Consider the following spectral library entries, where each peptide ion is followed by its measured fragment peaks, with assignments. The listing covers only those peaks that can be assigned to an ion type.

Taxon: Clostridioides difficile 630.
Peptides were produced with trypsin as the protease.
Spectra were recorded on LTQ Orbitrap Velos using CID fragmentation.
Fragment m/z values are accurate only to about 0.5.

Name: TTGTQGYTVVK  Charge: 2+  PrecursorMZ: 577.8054
246.30;2 y2
361.22;5 b4
446.41;4 y4
471.23;3 b5-H2O
489.35;4 b5
527.72;11 y10++
568.73;100 precursor-H2O++
591.37;3 y5-H2O
609.42;3 y5
666.45;16 y6
667.43;5 y6 13C
777.50;3 y7-NH3
792.52;3 b8-H2O
794.53;8 y7
891.51;4 b9-H2O
895.65;2 y8
909.54;4 b9
952.61;23 y9
953.66;6 y9 13C
1008.63;6 b10
Chance of being right: 0.99

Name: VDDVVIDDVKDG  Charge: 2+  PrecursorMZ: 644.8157
319.19;16 y3
330.23;20 b3
401.24;17 a4 or y4-NH3
411.32;5 b4-H2O
418.29;12 y4
429.22;37 b4
500.39;7 a5
528.30;39 b5
533.33;13 y5
607.39;28 b11++
756.42;12 b7
761.42;100 y7
762.44;13 y7 13C
860.49;81 y8
861.51;12 y8 13C
871.49;12 b8
959.67;10 y9
970.55;40 b9
971.52;9 b9 13C
1074.60;16 y10
1098.61;24 b10
1099.71;7 b10 13C
Chance of being right: 0.99